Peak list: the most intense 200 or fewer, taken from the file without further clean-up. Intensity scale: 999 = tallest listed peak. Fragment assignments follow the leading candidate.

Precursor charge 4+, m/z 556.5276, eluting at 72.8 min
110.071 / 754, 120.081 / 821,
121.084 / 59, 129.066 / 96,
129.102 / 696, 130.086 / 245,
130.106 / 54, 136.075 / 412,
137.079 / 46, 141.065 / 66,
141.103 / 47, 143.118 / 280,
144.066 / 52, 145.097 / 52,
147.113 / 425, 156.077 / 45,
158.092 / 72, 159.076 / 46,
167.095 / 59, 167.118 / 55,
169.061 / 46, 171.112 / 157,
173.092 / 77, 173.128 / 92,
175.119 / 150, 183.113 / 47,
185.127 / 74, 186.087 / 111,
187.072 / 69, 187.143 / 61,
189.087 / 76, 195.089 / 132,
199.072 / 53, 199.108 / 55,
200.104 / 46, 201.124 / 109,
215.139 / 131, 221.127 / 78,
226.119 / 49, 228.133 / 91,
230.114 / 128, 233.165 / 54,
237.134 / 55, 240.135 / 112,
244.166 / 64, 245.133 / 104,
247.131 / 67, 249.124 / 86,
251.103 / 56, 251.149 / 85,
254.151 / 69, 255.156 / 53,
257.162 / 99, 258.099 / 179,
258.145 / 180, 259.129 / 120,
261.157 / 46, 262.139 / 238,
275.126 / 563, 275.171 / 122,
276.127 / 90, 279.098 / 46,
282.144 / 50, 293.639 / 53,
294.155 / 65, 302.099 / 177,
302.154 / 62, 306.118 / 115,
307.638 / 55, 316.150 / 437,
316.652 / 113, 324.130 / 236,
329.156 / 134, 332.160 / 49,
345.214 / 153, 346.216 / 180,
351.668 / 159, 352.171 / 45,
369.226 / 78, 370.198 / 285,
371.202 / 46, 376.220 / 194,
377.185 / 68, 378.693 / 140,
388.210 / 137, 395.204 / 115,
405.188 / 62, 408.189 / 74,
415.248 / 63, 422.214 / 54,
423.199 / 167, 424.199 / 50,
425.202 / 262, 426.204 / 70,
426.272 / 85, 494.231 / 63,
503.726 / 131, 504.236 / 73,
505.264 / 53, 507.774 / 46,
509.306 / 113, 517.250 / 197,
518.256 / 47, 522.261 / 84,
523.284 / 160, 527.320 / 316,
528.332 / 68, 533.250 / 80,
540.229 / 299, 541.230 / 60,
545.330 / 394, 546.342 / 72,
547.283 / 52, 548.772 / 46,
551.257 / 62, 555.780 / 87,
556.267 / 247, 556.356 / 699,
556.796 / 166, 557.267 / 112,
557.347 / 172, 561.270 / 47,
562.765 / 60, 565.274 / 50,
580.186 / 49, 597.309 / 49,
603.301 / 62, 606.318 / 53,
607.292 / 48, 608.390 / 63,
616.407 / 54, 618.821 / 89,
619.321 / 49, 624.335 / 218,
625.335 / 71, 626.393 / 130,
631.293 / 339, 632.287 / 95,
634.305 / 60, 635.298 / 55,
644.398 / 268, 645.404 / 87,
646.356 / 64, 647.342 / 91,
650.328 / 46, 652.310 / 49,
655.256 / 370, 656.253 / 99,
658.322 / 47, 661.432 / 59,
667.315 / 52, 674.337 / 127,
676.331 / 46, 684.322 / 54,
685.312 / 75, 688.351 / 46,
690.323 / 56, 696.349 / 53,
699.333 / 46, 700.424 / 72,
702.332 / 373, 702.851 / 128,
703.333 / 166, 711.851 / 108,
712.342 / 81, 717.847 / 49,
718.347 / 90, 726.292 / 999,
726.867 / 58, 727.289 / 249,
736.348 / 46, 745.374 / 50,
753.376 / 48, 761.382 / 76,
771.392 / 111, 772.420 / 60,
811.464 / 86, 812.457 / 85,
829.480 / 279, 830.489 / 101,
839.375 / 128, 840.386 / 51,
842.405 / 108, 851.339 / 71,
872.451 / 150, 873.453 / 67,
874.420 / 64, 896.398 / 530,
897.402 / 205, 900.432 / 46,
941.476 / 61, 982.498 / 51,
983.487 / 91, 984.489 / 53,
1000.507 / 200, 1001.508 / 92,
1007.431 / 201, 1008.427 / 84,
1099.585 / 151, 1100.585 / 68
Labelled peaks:
110.071 H immonium
120.081 F immonium
121.084 F immonium iso1
129.102 y1-H2O
130.086 y1-NH3
130.106 y1-H2O iso1
147.113 y1
247.131 a2
257.162 y2-H2O
258.145 y2-NH3
259.129 b4++
275.126 b2
275.171 y2
276.127 b2 iso1
294.155 internal GHV
306.118 internal EGH-H2O
307.638 b5-NH3++
316.150 b5++
316.652 b5++ iso1
324.130 internal EGH
351.668 b6++
352.171 b6++ iso1
370.198 b3-H2O
371.202 b3-H2O iso1
376.220 y3
388.210 b3
422.214 internal GHVQ
423.199 internal VEGH
424.199 internal VEGH iso1
494.231 b9++
517.250 b4
518.256 b4 iso1
522.261 y18++++
523.284 y4
562.765 b10++
603.301 b11-H2O++
606.318 y5-H2O
618.821 y10++
619.321 y10++ iso1
624.335 y5
625.335 y5 iso1
631.293 b5
650.328 y17+++
667.315 b12-H2O++
674.337 a6
676.331 b12++
684.322 b6-H2O
685.312 b6-NH3
702.332 b6
702.851 y12-H2O++
703.333 b6 iso1
711.851 y12++
717.847 b13-H2O++
718.347 b13-NH3++
761.382 y13++
771.392 y6
842.405 b15-NH3++
872.451 y7
873.453 y7 iso1
982.498 y8-H2O
983.487 y8-NH3
984.489 y8-NH3 iso1
1000.507 y8
1001.508 y8 iso1
1099.585 y9
1100.585 y9 iso1
Ranked matches:
- HHLENAVEGHVQTFTFTQK	0.99
Modified residues: none
Molecular formula: C99H147N29O30
Monoisotopic mass: 2222.0869 Da
Precursor mass error: -2.5 ppm
Intensity explained: 41%
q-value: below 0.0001
Source protein: E3 ubiquitin-protein ligase UBR2 (Ubr2, Q6WKZ8)
Taxon: Mus musculus

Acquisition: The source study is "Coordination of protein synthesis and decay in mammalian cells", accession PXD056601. This sample is of Mus musculus origin. The protease here was trypsin. Instrument used: Orbitrap Exploris 480. Fragmentation used: HCD.